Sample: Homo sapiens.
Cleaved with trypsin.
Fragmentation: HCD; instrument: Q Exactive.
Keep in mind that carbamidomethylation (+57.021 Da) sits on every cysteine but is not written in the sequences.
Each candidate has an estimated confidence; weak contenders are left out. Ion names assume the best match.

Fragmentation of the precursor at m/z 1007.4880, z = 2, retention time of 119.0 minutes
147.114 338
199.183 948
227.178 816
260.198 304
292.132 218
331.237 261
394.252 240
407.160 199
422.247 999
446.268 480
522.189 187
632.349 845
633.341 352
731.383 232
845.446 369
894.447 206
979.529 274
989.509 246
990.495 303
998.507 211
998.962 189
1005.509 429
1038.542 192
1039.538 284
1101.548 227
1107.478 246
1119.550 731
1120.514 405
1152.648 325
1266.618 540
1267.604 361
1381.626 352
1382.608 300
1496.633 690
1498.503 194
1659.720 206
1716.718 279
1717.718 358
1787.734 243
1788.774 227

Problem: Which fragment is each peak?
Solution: 147.114 y1, 260.198 y2, 331.237 y3, 446.268 y4, 632.349 y5, 845.446 y7, 1119.550 y9, 1266.618 y10, 1381.626 y11, 1496.633 y12, 1659.720 y13, 1716.718 y14, 1787.734 y15, 227.178 b2, 1382.608 b12, 199.183 a2, 998.962 parent-NH3^2, 292.132 int AGY, 407.160 int AGYD, 1717.718 y14 iso1

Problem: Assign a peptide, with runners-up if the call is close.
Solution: LLAGYDDFNCNVWDALK
Reliability: very strong

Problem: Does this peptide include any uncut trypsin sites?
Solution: Zero.

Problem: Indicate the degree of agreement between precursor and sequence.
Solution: Calculated m/z 1007.4724 implies an error of +15.5 ppm.